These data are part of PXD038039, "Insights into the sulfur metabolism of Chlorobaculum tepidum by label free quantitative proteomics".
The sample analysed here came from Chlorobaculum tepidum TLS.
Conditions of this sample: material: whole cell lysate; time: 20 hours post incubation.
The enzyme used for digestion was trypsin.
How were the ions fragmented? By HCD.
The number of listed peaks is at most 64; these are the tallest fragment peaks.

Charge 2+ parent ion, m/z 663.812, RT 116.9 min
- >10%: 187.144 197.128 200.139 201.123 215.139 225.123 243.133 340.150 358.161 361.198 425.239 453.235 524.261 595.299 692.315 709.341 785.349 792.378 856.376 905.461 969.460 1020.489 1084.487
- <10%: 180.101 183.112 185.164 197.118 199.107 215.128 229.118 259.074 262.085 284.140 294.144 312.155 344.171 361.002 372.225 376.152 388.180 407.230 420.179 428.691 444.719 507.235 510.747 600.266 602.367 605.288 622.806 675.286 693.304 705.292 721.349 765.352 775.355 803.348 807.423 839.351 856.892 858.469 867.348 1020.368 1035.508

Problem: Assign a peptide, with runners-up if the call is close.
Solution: ELDLM[Oxidation]NAYWR
Match confidence: almost certain, 99%

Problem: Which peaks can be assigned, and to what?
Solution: internal LD-28 at 201.123; a2 at 215.139; b2-18 at 225.123; internal LD at 229.118; b2 at 243.133; internal M[Oxidation]N at 262.085; b3-18 at 340.150; y2-17 at 344.171; b3 at 358.161; y2 at 361.198; internal DLM[Oxidation] at 376.152; y6-17^2+ at 420.179; y6^2+ at 428.691; b4-18 at 453.235; y3-17 at 507.235; y3 at 524.261; y4 at 595.299; b5-18 at 600.266; y5-17 at 692.315; y5 at 709.341; b7-18 at 785.349; y6-64 at 792.378; y6-17 at 839.351; y6 at 856.376; y7-64 at 905.461; y7 at 969.460; y8-64 at 1020.489; y8 at 1084.487

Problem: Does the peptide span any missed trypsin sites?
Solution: Zero missed sites.